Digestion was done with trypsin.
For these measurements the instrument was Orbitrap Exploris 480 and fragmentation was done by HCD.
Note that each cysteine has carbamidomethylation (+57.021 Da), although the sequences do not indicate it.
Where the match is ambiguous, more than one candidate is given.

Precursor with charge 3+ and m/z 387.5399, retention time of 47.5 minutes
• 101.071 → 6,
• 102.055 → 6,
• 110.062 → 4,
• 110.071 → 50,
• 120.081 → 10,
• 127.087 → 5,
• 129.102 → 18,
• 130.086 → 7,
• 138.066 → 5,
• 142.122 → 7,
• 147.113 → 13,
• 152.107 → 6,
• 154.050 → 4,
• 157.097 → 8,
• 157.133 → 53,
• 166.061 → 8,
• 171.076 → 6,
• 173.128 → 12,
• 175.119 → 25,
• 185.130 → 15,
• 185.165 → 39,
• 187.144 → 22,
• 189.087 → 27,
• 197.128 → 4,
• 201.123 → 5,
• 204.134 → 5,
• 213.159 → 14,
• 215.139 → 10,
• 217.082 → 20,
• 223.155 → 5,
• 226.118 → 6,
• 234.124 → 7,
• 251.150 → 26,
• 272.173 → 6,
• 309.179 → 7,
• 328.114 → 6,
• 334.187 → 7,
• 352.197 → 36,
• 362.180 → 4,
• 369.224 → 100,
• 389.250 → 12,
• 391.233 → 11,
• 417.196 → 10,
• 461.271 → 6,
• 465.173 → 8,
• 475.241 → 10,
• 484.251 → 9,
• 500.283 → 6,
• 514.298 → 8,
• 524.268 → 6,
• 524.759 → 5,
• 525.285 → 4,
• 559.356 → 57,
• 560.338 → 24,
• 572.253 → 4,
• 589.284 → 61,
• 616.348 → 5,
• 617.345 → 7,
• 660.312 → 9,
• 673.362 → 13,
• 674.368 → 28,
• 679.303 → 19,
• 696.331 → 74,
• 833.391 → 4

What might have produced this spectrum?
LTLHPDDPPR, 99%

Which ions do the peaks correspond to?
175.12: y1; 272.17: y2; 369.22: y3; 484.25: y4; 696.33: y6; 833.39: y7; 417.20: y7²⁺; 524.27: y9²⁺; 215.14: b2; 352.20: y3-NH3; 679.30: y6-NH3; 197.13: b2-H2O; 187.14: a2; 328.11: int PDD; 465.17: int HPDD; 110.07: H immonium